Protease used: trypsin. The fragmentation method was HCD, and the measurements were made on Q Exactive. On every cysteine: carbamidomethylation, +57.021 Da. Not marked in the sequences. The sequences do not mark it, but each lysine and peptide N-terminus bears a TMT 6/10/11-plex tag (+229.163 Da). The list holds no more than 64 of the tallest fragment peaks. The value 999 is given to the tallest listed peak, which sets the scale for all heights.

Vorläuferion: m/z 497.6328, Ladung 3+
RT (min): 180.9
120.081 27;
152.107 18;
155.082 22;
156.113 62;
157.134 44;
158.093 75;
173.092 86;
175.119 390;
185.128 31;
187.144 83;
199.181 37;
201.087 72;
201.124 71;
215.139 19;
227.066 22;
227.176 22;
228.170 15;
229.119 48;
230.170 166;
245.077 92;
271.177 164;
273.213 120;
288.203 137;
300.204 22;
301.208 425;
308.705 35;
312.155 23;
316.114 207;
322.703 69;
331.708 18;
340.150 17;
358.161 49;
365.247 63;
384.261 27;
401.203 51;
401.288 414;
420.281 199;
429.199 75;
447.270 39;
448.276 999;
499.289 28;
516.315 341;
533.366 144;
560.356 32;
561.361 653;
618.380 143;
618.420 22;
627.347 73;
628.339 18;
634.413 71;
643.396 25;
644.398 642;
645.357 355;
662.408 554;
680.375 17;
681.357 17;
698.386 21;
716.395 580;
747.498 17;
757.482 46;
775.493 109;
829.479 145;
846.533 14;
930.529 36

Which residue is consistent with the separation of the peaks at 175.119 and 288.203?
A residue mass of 113.084, that of leucine or isoleucine (L/I), matches the observed gap of 113.084.

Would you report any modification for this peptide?
No, nothing to report.

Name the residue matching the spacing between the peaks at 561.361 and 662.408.
Spacing 101.047 -> threonine (T), residue mass 101.048.

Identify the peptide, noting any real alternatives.
AFLTLAEDILR
ID confidence: high, 99%
Next best: n/a

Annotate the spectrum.
y1: 175.119
y2: 288.203
y3: 401.288
y4: 516.315
y5: 645.357
y6: 716.395
y7: 829.479
y8: 930.529
b1: 301.208
b2: 448.276
b3: 561.361
b4: 662.408
b5: 775.493
b6: 846.533
y1-NH3: 158.093
y2-NH3: 271.177
y3-NH3: 384.261
y4-NH3: 499.289
y5-H2O: 627.347
y6-H2O: 698.386
b4-H2O: 644.398
b5-H2O: 757.482
a1: 273.213
a2: 420.281
a3: 533.366
a4: 634.413
a5: 747.498
internal-LA-CO: 157.134
internal-AE-CO: 173.092
internal-LA: 185.128
internal-LT-CO: 187.144
internal-IL-CO: 199.181
internal-AE: 201.087
internal-DI-CO: 201.124
internal-LT: 215.139
internal-ED-H2O: 227.066
internal-IL: 227.176
internal-DI: 229.119
internal-ED: 245.077
internal-AED: 316.114
internal-EDI-H2O: 340.150
internal-EDI: 358.161
internal-LAED: 429.199
imm. F: 120.081
intact tag: 230.170

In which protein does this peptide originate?
Ras-related protein Rab-10 (RAB10, P61026), residues 162 to 172.